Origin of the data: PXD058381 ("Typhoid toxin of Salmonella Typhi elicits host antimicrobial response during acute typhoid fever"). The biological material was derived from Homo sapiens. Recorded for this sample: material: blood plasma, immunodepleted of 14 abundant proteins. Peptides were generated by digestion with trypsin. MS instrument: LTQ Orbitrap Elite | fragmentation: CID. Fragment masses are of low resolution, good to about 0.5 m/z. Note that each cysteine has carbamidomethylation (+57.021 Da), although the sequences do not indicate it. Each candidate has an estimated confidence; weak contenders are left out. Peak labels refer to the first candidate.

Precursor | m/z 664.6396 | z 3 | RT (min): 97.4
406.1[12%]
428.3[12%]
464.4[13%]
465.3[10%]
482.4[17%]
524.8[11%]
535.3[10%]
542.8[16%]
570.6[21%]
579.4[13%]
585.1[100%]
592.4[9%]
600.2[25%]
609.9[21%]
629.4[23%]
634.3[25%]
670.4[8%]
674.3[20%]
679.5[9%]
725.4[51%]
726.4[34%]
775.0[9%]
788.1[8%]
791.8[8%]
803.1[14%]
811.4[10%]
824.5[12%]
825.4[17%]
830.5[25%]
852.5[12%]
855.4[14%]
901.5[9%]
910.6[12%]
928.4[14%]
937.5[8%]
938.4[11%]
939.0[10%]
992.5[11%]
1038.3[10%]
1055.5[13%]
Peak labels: b(8)^2 or y(3)-18 at 464.4 | y(3) at 482.4 | y(4)-17 at 579.4 | b(10)^2 at 585.1 | b(11)^2 at 634.3 | b(5) at 670.4 | y(5) at 725.4 | b(7)-17 at 811.4 | y(6) at 824.5 | y(7) at 937.5 | b(9) at 1055.5
Suggested sequence: (+27.99)-HQDFNSAVQLVENFCR
ID confidence: 35%
Close rivals: none close
Precursor neutral mass: 1990.897 Da